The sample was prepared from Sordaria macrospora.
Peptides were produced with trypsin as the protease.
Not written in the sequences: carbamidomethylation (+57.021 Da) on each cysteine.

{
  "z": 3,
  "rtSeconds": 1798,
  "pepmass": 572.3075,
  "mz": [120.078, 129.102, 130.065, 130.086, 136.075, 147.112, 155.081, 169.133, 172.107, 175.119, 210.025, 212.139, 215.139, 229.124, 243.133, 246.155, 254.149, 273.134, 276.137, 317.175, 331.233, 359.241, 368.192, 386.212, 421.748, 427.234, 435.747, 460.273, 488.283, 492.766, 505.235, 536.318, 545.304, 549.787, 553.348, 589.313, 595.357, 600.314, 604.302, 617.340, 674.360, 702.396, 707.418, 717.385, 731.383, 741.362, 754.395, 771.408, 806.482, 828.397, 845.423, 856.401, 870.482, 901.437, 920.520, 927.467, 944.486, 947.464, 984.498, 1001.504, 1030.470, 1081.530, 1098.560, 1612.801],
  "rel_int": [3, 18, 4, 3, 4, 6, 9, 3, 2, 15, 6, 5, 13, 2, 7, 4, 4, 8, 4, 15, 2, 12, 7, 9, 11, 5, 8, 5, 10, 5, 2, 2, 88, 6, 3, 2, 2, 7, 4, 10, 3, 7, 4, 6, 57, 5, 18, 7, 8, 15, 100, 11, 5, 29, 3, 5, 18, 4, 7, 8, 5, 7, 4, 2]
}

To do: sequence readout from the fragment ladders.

At charge 3+, a precursor m/z of 572.3075 gives a neutral mass of 1713.901 Da.

y series, read from the C-terminus, starting from water plus a proton (19.018):
y1 175.119: +156.101 = R
y2 246.155: +71.036 = A
y3 359.241: +113.086 = L/I
y4 488.283: +129.042 = E
y5 545.304: +57.021 = G
y6 731.383: +186.079 = W
y7 845.423: +114.040 = N
y8 944.486: +99.063 = V
y9 1001.504: +57.018 = G
y10 1098.560: +97.056 = P
Gap between the last y ion and the whole peptide (MH+): 616.35 = residues left unassigned

Beginning at a proton (1.007), read the b ions from the N-terminus:
b2 276.137: +275.130 = perhaps F + Q, or K + M(+15.99) (order unknown)
b 617.340: +341.203 = residues left unassigned
b 771.408: +154.068 = perhaps G + P (order unknown)
b 870.482: +99.074 = V

So far the sequence reads [gap 275.130][gap 341.203]PGVNWGELAR, with masses in place of the unread parts. Any L could be I.

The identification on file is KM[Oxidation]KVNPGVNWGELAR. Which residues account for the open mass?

275.130 = KM[Oxidation] (calculated 275.130)
341.203 = KVN (calculated 341.206)
The peptide's calculated mass is 1713.898 Da.

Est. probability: 0.99
Annotated peaks:
m/z 155.081: int(PG)
m/z 175.119: y1
m/z 212.139: b2-CH4SO
m/z 215.139: int(EL-CO)
m/z 243.133: int(EL)
m/z 246.155: y2
m/z 254.149: int(PGV)
m/z 276.137: b2
m/z 359.241: y3
m/z 368.192: int(VNPG)
m/z 386.212: b7(2+)
m/z 427.234: b8-NH3(2+)
m/z 435.747: b8(2+)
m/z 488.283: y4
m/z 492.766: b9(2+)
m/z 545.304: y5
m/z 549.787: y10(2+)
m/z 553.348: b5-CH4SO
m/z 600.314: b5-NH3
m/z 617.340: b5
m/z 707.418: b7-CH4SO
m/z 731.383: y6
m/z 754.395: b7-NH3
m/z 771.408: b7
m/z 806.482: b8-CH4SO
m/z 828.397: y7-NH3
m/z 845.423: y7
m/z 870.482: b8
m/z 927.467: y8-NH3
m/z 944.486: y8
m/z 984.498: y9-NH3
m/z 1001.504: y9
m/z 1081.530: y10-NH3
m/z 1098.560: y10